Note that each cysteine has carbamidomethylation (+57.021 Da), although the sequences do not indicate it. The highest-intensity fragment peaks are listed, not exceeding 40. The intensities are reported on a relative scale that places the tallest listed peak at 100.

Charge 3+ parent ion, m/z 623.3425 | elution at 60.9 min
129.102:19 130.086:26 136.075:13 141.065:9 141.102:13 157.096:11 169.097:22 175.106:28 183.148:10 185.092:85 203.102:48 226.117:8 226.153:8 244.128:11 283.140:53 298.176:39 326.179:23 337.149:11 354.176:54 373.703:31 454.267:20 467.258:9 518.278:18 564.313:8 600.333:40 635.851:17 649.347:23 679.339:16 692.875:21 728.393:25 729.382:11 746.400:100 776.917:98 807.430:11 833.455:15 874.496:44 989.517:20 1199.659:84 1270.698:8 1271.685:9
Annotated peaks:
y5: 649.347
y6: 746.400
y6^2: 373.703
y7: 874.496
y8: 989.517
y10: 1199.659
y10^2: 600.333
y11: 1270.698
y11^2: 635.851
y12^2: 692.875
y13^2: 728.393
y14^2: 776.917
y14^3: 518.278
y15^2: 833.455
b2: 203.102
b2-H2O: 185.092
b3-H2O: 298.176
a2: 175.106
int. PA-CO: 141.102
int. PA: 169.097
int. KP: 226.153
int. DK: 244.128
int. PAN: 283.140
int. PANA: 354.176
int. PIDK: 454.267
int. PANAPI: 564.313
Likeliest peptide: TTLPANAPIDKPPVFMR
Posterior probability: 0.99
PTMs: none; Elemental formula: C85H138N22O23S; Monoisotopic mass: 1867.0026 Da; Mass error: +1.6 ppm; Intensity explained: 84%; Bond coverage: 10 of 16; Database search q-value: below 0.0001; Stretches of unproven order: P8-I9, P13-R17

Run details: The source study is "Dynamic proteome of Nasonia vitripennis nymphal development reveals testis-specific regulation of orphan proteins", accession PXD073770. Sample from Nasonia vitripennis. Proteolysis: trypsin. The mass spectrometer was Q Exactive HF.